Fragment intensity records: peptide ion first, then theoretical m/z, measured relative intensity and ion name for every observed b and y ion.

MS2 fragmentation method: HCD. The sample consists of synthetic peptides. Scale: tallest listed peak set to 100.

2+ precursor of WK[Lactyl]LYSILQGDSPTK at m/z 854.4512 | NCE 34
147.113 31 y1
345.213 31 y3
387.203 100 b2
432.245 58 y4
500.287 35 b3
604.294 45 y6
732.352 16 y7
845.436 38 y8
958.520 30 y9
1045.552 49 y10
1208.616 60 y11
1321.700 78 y12
1521.816 13 y13

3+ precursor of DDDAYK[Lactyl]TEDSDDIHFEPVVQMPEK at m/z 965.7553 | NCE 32
147.113 23 y1
187.108 3 y3^2+
231.061 25 b2
276.155 7 y2
346.088 100 b3
373.208 88 y3
417.125 58 b4
504.249 20 y4
580.189 15 b5
632.307 42 y5
670.837 2 y11^2+
727.379 7 y12^2+
731.376 4 y6
780.305 5 b6
784.893 9 y13^2+
830.444 1 y7
842.406 7 y14^2+
881.352 5 b7
885.922 6 y15^2+
927.497 42 y8
943.435 9 y16^2+
984.885 1 b16^2+
1007.957 7 y17^2+
1056.539 17 y9
1058.481 38 y18^2+
1125.422 1 b9
1132.479 2 b19^2+
1158.539 18 y19^2+
1203.608 23 y10
1240.070 4 y20^2+
1333.102 2 y22^2+
1340.667 16 y11
1453.751 5 y12
1568.778 2 y13

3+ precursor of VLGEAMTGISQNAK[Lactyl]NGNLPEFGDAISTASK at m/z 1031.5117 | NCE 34
147.113 11 y1
213.160 11 b2
234.145 12 y2
270.181 7 b3
305.182 10 y3
399.224 4 b4
406.230 10 y4
493.262 39 y5
601.301 9 b6
606.346 13 y6
611.801 13 y12^2+
677.383 20 y7
702.349 10 b7
759.371 7 b8
792.410 8 y8
849.431 25 y9
872.455 9 b9
996.500 38 y10
1125.542 15 y11
1222.595 100 y12
1272.625 7 b13
1335.679 7 y13
1620.786 7 y16

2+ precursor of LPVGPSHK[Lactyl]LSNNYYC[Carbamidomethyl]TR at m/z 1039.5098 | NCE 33
175.119 100 y1
211.144 83 b2
276.167 33 y2
367.234 33 b4
436.197 44 y3
688.378 38 b7
884.907 96 y14^2+
888.494 70 b8
1001.578 31 b9
1768.807 77 y14

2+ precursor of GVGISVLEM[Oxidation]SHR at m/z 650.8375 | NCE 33
157.097 19 b2
175.119 22 y1
214.119 43 b3
312.178 5 y2
327.203 7 b4
394.690 5 y6^2+
399.210 9 y3
414.235 5 b5
444.224 6 y7^2+
487.740 16 y8^2+
513.303 2 b6
544.282 4 y9^2+
546.245 13 y4
563.782 2 b11^2+
572.793 12 y10^2+
622.327 1 y11^2+
675.288 30 y5
788.372 52 y6
887.440 26 y7
974.472 100 y8
989.497 1 b10
1087.556 4 y9
1126.556 2 b11
1144.578 18 y10